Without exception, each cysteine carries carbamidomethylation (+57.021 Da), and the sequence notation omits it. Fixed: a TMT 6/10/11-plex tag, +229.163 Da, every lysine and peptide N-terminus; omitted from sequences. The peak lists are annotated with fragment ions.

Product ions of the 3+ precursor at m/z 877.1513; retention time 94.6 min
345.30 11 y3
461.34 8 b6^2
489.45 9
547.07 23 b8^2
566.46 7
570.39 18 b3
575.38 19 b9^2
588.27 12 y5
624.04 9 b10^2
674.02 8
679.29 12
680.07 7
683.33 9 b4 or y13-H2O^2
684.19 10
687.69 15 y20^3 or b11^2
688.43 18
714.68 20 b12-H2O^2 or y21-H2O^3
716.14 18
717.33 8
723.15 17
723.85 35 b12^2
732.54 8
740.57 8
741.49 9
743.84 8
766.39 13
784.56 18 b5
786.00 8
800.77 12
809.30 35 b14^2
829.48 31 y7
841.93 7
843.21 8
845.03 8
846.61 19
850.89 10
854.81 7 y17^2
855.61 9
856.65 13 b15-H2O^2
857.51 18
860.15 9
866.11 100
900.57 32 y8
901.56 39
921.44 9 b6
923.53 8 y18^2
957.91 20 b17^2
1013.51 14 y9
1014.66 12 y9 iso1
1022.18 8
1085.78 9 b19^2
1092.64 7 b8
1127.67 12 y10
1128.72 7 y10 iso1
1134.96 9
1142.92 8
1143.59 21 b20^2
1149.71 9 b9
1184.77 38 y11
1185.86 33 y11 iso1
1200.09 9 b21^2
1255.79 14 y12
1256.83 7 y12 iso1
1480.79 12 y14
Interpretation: QIVLTHGNGPQAGNLALQQDLGR, 99%
PTMs: only the fixed ones | Precursor mass error: +0.8 ppm | Bond coverage: 17 of 22 | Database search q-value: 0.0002 | From protein: Carbamate kinase (PAPYR_6208, A0ABQ8UFR7) | Protein positions: 46-68 | Protein's organism: Paratrimastix pyriformis | Precursor neutral mass: 2628.432 Da | Residues whose order the peaks leave open: Q1-V3, L4-T5, G7-N8, G22-R23

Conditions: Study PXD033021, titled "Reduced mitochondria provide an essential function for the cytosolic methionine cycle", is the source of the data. The sample was sourced from Paratrimastix pyriformis. Recorded for this sample: material: cells; tmt channels: differential centrifugation subcellular fractions (LOPIT). The protease here was trypsin. Instrument used: Orbitrap Fusion. Fragmentation used: CID. Fragment m/z values are accurate only to about 0.5.